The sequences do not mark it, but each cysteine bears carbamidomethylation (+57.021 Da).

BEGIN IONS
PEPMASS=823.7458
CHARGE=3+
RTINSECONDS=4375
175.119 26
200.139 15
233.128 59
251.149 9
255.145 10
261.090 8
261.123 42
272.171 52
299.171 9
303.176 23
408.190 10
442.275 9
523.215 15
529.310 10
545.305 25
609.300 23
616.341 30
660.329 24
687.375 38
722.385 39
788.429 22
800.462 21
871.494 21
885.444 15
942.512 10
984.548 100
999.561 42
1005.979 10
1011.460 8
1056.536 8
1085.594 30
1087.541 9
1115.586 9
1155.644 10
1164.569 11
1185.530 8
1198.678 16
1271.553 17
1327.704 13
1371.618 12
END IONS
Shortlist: {"KAPYFDGMTMELTPVKDIEGAR": "secure, 99%"}
Formula: C109H173N27O34S2 | Theoretical neutral mass: 2468.2080 Da | Explained intensity: 38% | Bond coverage: 10 of 21 | Precursor neutral mass: 2468.216 Da | Order not fixed by the main ion series: K1-A2, P3-T9, M10-E11, P14-V15, I18-E19, G20-A21
Labelled peaks: {"y1": 175.12, "b2": 200.14, "y3": 303.18, "int. PYF": 408.19, "int. PYFD": 523.22, "y5": 545.31, "y6": 660.33, "y7": 788.43, "y9": 984.55, "b9": 1011.46, "y10": 1085.59, "y11": 1198.68, "b11": 1271.55}
Further peaks fit a co-eluting peptide: HIDTAAIYGNEEGVGAAIASSGIPR/3 at m/z 823.75, with b2 251.15, y2 272.17, y4 442.28, y5 529.31, b6 609.30, y6 616.34, y7 687.38, b7 722.39, y8 800.46, y9 871.49, b8 885.44, y11 999.56, y13 1155.64, b13 1371.62

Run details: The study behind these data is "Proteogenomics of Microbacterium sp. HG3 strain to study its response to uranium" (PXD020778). Sample species: Microbacterium sp. For digestion, trypsin was used. The instrument in this experiment was Q Exactive HF.